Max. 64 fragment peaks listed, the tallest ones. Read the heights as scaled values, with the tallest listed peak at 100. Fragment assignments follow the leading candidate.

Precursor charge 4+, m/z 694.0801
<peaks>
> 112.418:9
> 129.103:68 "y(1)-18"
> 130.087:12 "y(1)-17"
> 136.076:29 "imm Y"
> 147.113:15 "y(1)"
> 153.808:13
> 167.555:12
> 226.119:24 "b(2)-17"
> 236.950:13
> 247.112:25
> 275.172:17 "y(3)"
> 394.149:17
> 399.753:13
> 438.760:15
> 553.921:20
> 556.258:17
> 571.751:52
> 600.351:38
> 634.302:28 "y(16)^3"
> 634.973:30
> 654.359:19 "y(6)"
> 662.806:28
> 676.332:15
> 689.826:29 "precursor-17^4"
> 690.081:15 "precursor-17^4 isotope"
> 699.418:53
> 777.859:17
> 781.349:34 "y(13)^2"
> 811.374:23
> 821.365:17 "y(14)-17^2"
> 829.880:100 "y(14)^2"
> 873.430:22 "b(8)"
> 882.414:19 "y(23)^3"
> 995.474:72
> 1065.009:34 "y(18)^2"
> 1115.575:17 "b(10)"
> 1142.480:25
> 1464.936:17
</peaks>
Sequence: KNTETALDNKPC[Propionamide]GPQC[Carbamidomethyl]YQHLEGAK [very weak, 35%]; other [moderate, 65%]
Observed mass: 2772.291 Da

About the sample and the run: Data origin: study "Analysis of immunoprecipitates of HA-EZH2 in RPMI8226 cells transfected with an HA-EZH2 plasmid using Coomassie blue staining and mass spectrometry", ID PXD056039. The sample was obtained from Homo sapiens. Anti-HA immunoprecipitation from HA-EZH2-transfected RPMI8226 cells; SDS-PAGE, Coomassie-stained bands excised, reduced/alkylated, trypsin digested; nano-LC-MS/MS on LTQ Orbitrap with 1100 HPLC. Recorded for this sample: strain: RPMI8226; material: myeloma cell line immunoprecipitate; genotype: transfected with HA-EZH2 plasmid; treatment: anti-HA immunoprecipitation (bait HA-EZH2); extract: anti-HA immunoprecipitate, SDS-PAGE gel band, trypsin digest. enzyme=trypsin. Instrument: LTQ Orbitrap, HCD.